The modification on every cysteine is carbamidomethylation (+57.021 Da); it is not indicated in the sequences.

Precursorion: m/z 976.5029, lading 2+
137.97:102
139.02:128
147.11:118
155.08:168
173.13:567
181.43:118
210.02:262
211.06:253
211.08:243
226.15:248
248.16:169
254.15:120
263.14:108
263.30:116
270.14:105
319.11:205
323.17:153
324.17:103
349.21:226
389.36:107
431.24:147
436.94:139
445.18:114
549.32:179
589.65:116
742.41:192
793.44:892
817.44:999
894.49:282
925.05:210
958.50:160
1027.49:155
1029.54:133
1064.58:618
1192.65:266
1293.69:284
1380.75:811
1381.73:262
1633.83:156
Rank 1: TGCPGVSTQGLTPFTVTTK
Conf.: fairly high
Could also be: -
Calculated mass: 1950.9721 Da
Precursor mass error: +9.8 ppm
Bonds covered: 11 of 18
Neutral mass: 1950.991 Da
Cleavage: one end was not made by the enzyme
Residues the ladder does not order: T1-C3, P4-V6, G10-L11, P13-F14, T15-V16
Fragment assignments: y16(2+) at 817.44 | y7 at 793.44 | y13 at 1380.75 | y10 at 1064.58 | y12 at 1293.69 | y8 at 894.49 | y11 at 1192.65 | y3 at 349.21 | b3 at 319.11 | y5 at 549.32 | y2 at 248.16 | PG internal at 155.08 | PGV internal at 254.15 | y1 at 147.11

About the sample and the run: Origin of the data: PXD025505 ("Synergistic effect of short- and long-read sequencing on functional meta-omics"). Enzyme used for proteolysis: trypsin. The experiment used Q Exactive HF as its mass spectrometer.